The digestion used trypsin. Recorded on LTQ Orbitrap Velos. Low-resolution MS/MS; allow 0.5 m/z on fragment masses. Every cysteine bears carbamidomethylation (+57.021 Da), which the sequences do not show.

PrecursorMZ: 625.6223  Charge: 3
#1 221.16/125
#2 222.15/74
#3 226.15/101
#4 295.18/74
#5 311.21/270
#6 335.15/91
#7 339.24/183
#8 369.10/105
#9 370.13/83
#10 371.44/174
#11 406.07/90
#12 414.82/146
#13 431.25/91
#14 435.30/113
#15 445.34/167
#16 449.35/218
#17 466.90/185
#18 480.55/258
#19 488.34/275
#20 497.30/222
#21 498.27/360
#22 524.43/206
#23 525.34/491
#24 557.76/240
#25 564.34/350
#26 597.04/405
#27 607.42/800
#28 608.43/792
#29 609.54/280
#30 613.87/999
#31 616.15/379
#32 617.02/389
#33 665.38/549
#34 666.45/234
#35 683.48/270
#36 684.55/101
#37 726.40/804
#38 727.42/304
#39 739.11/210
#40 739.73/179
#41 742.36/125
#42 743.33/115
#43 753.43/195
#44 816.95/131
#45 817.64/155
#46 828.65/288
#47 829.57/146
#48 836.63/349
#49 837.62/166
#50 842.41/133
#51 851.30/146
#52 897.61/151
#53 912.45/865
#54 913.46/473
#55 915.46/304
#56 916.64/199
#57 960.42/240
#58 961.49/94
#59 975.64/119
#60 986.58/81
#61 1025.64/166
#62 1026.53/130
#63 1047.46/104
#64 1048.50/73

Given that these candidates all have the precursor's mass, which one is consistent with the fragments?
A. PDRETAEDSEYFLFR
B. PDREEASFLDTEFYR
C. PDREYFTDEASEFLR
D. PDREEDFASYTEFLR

The peptide is PDREEDFASYTEFLR (D). The number of matched b and y ions is 6 for A, 6 for B, 7 for C and 18 for D.

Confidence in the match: 99%
Annotation: y(6)^2 414.82 | y(3) 435.30 | b(7)^2 445.34 | b(4) 498.27 | b(9)^2 524.43 | y(4) 564.34 | y(5) 665.38 | y(5) iso1 666.45 | b(6) 742.36 | y(7) 915.46 | y(7) iso1 916.64 | b(8) 960.42 | b(8) iso1 961.49 | y(8) 986.58 | b(9) 1047.46 | b(9) iso1 1048.50